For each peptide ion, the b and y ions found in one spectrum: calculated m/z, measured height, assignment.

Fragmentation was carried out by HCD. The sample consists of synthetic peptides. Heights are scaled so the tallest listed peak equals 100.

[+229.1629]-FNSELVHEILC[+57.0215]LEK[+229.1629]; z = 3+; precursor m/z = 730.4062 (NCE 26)
376.276,34 <y1>;505.318,36 <y2>
528.787,33 <b7++>;593.309,100 <b8++>
618.402,28 <y3>;635.855,30 <y8++>
649.851,99 <b9++>;685.389,3 <y9++>
706.393,72 <b10++>;778.433,70 <y4>
786.408,29 <b11++>;820.440,7 <b5>
842.950,19 <b12++>;891.517,48 <y5>
907.471,15 <b13++>;919.509,26 <b6>
1004.601,23 <y6>;1133.644,15 <y7>

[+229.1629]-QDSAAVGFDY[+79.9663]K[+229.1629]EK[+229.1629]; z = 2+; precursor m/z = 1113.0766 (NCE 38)
358.229,34 <b1>;376.276,47 <y1>
473.256,100 <b2>;505.318,14 <y2>
560.288,32 <b3>;631.325,56 <b4>
684.354,9 <y6++>;702.362,87 <b5>
712.865,7 <y7++>;762.399,11 <y8++>
801.430,49 <b6>;858.452,18 <b7>
862.576,9 <y3>;876.952,18 <y11++>
925.442,10 <b12++>;934.466,8 <y12++>
1005.520,10 <b8>;1105.606,34 <y4>
1120.547,34 <b9>;1220.633,9 <y5>
1367.701,7 <y6>;1424.723,34 <y7>
1523.791,8 <y8>;1594.828,13 <y9>
1752.897,8 <y11>

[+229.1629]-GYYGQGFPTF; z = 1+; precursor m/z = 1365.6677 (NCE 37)
166.086,2 <y1>;267.134,9 <y2>
287.192,49 <b1>;364.187,14 <y3>
450.255,89 <b2>;511.255,1 <y4>
613.318,57 <b3>;670.340,60 <b4>
798.398,98 <b5>;855.420,100 <b6>
1002.488,19 <b7>

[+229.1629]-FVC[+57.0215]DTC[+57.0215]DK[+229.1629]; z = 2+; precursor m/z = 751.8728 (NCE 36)
376.276,42 <y1>;377.239,36 <b1>
476.307,17 <b2>;491.303,3 <y2>
636.338,3 <b3>;651.333,8 <y3>
751.365,55 <b4>;752.381,100 <y4>
852.412,2 <b5>;867.408,8 <y5>
1012.443,2 <b6>;1027.439,17 <y6>
1126.507,17 <y7>;1127.470,24 <b7>

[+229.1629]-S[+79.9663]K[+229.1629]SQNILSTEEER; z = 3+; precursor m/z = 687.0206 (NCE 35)
175.119,100 <y1>;304.162,94 <y2>
377.717,4 <b2++>;397.169,13 <b1>
421.233,2 <b3++>;433.204,24 <y3>
542.284,24 <b5++>;562.247,6 <y4>
598.826,22 <b6++>;655.368,29 <b7++>
663.294,13 <y5>;750.326,50 <y6>
831.947,12 <y12++>;863.411,43 <y7>
878.450,6 <b11++>;976.495,15 <y8>
1090.537,14 <y9>

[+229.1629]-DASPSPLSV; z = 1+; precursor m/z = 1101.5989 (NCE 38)
205.118,6 <y2>;318.202,3 <y3>
345.197,70 <b1>;415.255,25 <y4>
416.234,66 <b2>;502.287,4 <y5>
503.266,100 <b3>;599.340,5 <y6>
600.319,8 <b4>;686.372,1 <y7>
687.351,41 <b5>;784.404,3 <b6>
897.488,8 <b7>;984.520,3 <b8>

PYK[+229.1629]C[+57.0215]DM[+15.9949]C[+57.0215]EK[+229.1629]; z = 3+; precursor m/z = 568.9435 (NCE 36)
261.123,47 <b2>;309.694,30 <b3++>
333.178,9 <y3++>;376.276,73 <y1>
389.710,23 <b4++>;406.696,4 <y4++>
447.223,65 <b5++>;505.318,70 <y2>
520.741,4 <b6++>;618.381,21 <b3>
665.349,100 <y3>;722.854,33 <y7++>
778.412,5 <b4>;804.385,20 <y8++>
812.384,21 <y4>;893.439,18 <b5>
927.411,6 <y5>;1087.442,5 <y6>

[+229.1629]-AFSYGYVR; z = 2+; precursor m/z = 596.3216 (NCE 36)
175.119,86 <y1>;274.187,4 <y2>
301.207,19 <b1>;448.276,14 <b2>
494.272,4 <y4>;535.308,25 <b3>
657.336,6 <y5>;698.371,16 <b4>
744.367,17 <y6>;755.393,100 <b5>
891.436,38 <y7>;918.456,50 <b6>
1017.524,19 <b7>

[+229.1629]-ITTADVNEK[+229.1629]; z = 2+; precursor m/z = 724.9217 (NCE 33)
343.254,91 <b1>;376.276,56 <y1>
444.302,29 <b2>;505.318,23 <y2>
545.350,28 <b3>;616.387,22 <b4>
619.361,36 <y3>;718.430,79 <y4>
731.414,100 <b5>;830.482,19 <b6>
833.457,25 <y5>;904.494,17 <y6>
944.525,13 <b7>;1005.541,17 <y7>
1073.568,19 <b8>;1106.589,54 <y8>

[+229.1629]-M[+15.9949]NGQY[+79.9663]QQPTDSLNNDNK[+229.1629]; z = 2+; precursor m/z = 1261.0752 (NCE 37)
376.276,32 <y1>;377.206,13 <b1>
490.319,100 <y2>;491.249,7 <b2>
605.346,18 <y3>;676.329,7 <b4>
719.389,23 <y4>;833.431,33 <y5>
919.358,7 <b5>;946.516,11 <y6>
1033.548,58 <y7>;1047.417,10 <b6>
1148.574,12 <y8>;1175.475,8 <b7>
1346.675,58 <y10>;1474.734,5 <y11>

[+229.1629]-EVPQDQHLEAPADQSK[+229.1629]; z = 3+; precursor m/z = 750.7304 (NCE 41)
359.213,42 <b1>;376.276,23 <y1>
437.745,5 <y6++>;458.281,98 <b2>
463.308,27 <y2>;532.272,58 <b7++>
555.334,5 <b3>;588.814,16 <b8++>
591.366,43 <y3>;653.335,22 <b9++>
683.393,22 <b4>;706.393,18 <y4>
777.430,10 <y5>;798.419,83 <b5>
874.483,75 <y6>;926.478,100 <b6>
945.520,22 <y7>;1063.537,3 <b7>
1074.563,18 <y8>;1187.647,9 <y9>

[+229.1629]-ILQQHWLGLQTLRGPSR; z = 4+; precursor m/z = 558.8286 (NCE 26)
425.261,100 <b5++>;518.300,50 <b6++>
542.815,50 <y10++>;599.357,100 <y11++>
692.396,100 <y12++>